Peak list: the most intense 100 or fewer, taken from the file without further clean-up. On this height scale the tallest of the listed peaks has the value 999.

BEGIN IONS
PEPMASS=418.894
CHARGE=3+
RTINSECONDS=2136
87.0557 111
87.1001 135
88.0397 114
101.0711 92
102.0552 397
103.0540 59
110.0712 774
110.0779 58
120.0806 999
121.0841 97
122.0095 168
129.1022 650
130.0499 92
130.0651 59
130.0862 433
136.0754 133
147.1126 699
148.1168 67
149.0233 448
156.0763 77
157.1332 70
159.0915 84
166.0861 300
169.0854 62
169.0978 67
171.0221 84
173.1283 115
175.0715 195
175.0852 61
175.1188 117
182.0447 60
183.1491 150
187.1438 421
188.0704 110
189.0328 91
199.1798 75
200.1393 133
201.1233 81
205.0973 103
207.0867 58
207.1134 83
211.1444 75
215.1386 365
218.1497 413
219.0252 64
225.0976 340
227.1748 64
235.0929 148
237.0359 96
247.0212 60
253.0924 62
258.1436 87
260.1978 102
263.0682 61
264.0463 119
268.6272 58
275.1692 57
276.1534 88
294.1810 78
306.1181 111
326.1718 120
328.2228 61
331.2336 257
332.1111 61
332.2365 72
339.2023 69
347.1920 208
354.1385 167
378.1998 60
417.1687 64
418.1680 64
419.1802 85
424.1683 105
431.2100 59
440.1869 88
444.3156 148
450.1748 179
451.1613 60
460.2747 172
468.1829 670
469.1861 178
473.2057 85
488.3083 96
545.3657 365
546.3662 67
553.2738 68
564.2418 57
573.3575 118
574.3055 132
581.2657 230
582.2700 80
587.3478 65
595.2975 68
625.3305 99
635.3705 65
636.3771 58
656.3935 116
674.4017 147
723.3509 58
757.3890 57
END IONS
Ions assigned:
m/z 147.1126: y1+
m/z 218.1497: y2+
m/z 331.2336: y3+
m/z 444.3156: y4+
m/z 545.3657: y5+
m/z 674.4017: y6+
m/z 225.0976: b2+
m/z 354.1385: b3+
m/z 468.1829: b4+
m/z 581.2657: b5+
m/z 129.1022: y1-H2O+
m/z 130.0862: y1-NH3+
m/z 200.1393: y2-H2O+
m/z 201.1233: y2-NH3+
m/z 656.3935: y6-H2O+
m/z 207.0867: b2-H2O+
m/z 450.1748: b4-H2O+
m/z 451.1613: b4-NH3+
m/z 564.2418: b5-NH3+
m/z 440.1869: a4+
m/z 553.2738: a5+
m/z 328.2228: int(TLL)
m/z 87.0557: immonium N
m/z 102.0552: immonium E
m/z 110.0712: immonium H
m/z 148.1168: y1+ isotope
m/z 332.2365: y3+ isotope
m/z 469.1861: b4+ isotope
m/z 546.3662: y5+ isotope
m/z 582.2700: b5+ isotope
Proposed sequence: HSENLETLLAK 99%
Modified residues: none | Intensity explained: 46% | Measured neutral mass: 1253.660 Da | Stretches of unproven order: H1-S2

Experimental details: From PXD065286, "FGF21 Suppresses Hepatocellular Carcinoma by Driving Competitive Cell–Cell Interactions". Sample origin: Canis lupus familiaris. Sample conditions: strain: MDCK; material: cells; genotype: FLAG-tagged ASK1 stable expression with tetracycline-inducible Scrib shRNA; extract: biotin switch, anti-FLAG immunoprecipitation of ASK1, trypsin digest. Digest: trypsin. Measured on Q Exactive.